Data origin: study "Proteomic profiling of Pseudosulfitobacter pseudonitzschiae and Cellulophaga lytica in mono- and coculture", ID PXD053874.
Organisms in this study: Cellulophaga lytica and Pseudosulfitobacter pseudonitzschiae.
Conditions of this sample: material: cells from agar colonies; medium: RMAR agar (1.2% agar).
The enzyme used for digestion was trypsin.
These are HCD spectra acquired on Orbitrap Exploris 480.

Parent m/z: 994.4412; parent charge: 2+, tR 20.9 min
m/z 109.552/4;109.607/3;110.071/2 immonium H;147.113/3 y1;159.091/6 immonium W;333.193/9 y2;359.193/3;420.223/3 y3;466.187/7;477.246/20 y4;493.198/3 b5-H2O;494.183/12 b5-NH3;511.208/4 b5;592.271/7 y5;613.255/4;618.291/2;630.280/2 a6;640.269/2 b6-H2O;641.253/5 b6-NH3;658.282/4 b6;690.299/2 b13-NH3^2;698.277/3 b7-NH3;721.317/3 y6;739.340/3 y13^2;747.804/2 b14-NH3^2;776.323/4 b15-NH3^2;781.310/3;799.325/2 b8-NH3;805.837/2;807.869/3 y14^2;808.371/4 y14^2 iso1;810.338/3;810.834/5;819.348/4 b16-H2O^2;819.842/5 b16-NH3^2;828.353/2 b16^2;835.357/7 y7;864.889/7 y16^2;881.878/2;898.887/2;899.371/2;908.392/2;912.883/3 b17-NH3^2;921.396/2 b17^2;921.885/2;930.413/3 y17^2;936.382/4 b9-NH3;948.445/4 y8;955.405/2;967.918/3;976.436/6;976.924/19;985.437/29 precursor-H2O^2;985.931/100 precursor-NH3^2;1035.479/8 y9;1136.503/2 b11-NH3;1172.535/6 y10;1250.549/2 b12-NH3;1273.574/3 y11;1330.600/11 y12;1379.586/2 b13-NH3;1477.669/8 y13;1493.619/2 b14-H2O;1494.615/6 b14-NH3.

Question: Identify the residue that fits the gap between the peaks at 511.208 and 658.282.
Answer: Between the peaks lies a gap of 147.074, matching phenylalanine (F), for which the residue mass is 147.068.

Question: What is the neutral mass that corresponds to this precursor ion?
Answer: Result 1986.868 Da; calc: (m/z − 1.00728) × 2.

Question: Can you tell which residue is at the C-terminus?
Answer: Lysine (K)

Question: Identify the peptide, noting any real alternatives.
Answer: QMGGHFGTHSLNEDGSWK [0.99]

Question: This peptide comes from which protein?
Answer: 3-methyl-2-oxobutanoate dehydrogenase (2-methylpropanoyl-transferring) (Celly_2779, F0RB19, Cellulophaga lytica), residues 113 to 130.